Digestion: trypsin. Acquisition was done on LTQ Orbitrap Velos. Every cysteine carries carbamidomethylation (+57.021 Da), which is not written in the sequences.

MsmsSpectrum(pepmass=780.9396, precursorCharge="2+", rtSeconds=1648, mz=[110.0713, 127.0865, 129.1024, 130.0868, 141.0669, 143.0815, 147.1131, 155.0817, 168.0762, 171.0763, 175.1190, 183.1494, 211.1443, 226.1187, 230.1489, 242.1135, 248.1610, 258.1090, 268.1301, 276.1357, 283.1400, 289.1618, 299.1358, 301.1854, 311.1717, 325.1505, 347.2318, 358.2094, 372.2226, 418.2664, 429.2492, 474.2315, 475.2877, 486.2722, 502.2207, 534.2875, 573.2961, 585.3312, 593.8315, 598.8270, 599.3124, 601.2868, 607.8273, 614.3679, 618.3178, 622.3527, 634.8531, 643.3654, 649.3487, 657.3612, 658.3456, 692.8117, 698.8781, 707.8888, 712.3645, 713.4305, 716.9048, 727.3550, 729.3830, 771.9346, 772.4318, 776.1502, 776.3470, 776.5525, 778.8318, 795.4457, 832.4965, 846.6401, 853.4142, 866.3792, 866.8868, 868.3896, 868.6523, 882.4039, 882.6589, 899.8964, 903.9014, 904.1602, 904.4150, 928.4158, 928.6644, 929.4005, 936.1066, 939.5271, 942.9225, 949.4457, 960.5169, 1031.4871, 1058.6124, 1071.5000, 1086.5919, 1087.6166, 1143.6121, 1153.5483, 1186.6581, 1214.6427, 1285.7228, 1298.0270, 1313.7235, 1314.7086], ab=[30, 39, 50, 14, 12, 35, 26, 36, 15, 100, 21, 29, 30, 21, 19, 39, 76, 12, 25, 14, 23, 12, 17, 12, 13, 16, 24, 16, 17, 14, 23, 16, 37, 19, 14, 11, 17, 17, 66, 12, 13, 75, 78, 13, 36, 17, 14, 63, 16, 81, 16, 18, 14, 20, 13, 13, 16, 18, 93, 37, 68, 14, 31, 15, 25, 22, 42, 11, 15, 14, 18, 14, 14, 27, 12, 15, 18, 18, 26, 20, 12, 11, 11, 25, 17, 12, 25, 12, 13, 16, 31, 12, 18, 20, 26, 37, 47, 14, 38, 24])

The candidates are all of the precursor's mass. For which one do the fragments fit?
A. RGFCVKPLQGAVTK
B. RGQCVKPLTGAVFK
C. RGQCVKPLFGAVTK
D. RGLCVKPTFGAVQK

Chosen: C (RGQCVKPLFGAVTK). The b and y ions that match come to 12 for A, 8 for B, 18 for C and 2 for D.

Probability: 0.99
Fragment ions: 729.3830 b6 | 657.3612 b12^2+ | 607.8273 b11^2+ | 248.1610 y2 | 601.2868 b5 | 772.4318 prec-NH3^2+ | 129.1024 y1-H2O | 1285.7228 a12 | 832.4965 y8 | 1313.7235 b12 | 475.2877 y5 | 771.9346 prec-H2O^2+ | 1214.6427 b11 | 1086.5919 b9 | 1186.6581 a11 | 147.1131 y1 | 939.5271 b8 | 347.2318 y3 | 707.8888 b13^2+ | 486.2722 int. PLFGA | 230.1489 y2-H2O | 1143.6121 b10 | 622.3527 y6 | 573.2961 a5 | 698.8781 b13-H2O^2+ | 130.0868 y1-NH3 | 418.2664 y4 | 502.2207 b4 | 276.1357 int. FGA | 712.3645 b6-NH3 | 599.3124 b11-NH3^2+ | 598.8270 b11-H2O^2+